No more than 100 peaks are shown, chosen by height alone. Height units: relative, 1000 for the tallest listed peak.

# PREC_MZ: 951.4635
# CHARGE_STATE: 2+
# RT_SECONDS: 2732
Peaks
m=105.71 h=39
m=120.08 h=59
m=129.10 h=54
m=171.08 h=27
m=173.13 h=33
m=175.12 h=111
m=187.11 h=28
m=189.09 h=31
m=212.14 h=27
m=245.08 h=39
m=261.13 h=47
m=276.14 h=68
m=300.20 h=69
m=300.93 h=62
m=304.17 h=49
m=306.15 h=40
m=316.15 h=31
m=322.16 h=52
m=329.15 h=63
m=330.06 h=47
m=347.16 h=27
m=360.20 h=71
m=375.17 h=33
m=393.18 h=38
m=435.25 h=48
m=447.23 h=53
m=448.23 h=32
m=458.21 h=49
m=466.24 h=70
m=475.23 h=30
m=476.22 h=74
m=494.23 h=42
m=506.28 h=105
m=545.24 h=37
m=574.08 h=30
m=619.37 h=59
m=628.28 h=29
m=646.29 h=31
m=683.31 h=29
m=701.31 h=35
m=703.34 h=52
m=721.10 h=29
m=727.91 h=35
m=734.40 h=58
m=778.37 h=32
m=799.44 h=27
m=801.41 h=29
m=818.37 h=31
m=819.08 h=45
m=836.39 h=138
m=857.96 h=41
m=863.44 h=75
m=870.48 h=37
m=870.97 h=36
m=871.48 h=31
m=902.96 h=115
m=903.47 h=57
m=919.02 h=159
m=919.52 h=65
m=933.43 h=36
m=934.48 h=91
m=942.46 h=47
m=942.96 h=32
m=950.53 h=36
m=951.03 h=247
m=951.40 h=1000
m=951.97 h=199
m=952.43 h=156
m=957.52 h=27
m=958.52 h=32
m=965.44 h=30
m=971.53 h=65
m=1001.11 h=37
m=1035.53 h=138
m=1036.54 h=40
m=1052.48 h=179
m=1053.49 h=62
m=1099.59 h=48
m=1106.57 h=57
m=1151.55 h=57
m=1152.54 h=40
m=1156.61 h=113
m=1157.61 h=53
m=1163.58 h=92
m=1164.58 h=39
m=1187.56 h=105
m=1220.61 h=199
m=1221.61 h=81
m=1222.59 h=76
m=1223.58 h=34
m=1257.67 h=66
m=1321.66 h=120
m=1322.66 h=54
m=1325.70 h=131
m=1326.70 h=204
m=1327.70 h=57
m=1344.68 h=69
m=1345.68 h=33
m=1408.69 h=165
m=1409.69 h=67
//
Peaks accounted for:
ion	m/z
y1 +R	175.12
y2 +M(ox)	322.16
y3 +L	435.25
y4 +A	506.28
y5 +I	619.37
y6 +D	734.40
y7 +E	863.44
y8 +A	934.48
y9 +T	1035.53
y10 +A	1106.57
y11 +G	1163.58
y12 +G	1220.61
y13 +T	1321.66
y14 +S	1408.69
b2 +TS	189.09
b4 +TG	347.16
b5 +F	494.23
y7-CH4SO	799.44
y8-CH4SO	870.48
y9-CH4SO	971.53
y11-CH4SO	1099.59
y12-CH4SO	1156.61
y13-CH4SO	1257.67
b2-H2O	171.08
b4-H2O	329.15
b5-H2O	476.22
a5	466.24
p-H2O^2+	942.46
internal-TGF	306.15
internal-STGF	393.18
immonium F	120.08
y8-CH4SO 13C	871.48
p-H2O^2+ 13C	942.96
y9 13C	1036.54
y12-CH4SO 13C	1157.61
y11 13C	1164.58
y12 13C	1221.61
y13 13C	1322.66
y14 13C	1409.69
Suggested sequence: TSTGFSTGGATAEDIALM(ox)R (prob. 99%)
Chemical formula: C78H128N22O31S | Calculated monoisotopic mass: 1900.8837 Da | Precursor mass error: +15.1 ppm | Matched intensity: 36% | Bonds covered: 16 of 18 | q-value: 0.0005 | Neutral mass: 1900.912 Da | Order not shown by the fragments: T1-S2, T3-G4

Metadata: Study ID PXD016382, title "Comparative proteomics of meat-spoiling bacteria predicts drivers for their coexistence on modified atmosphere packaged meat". Sample conditions: material: bacterial cells; medium: meat simulation medium; time: exponential growth phase. Protease used: trypsin. Note that the data were acquired on Q Exactive HF-X with HCD fragmentation.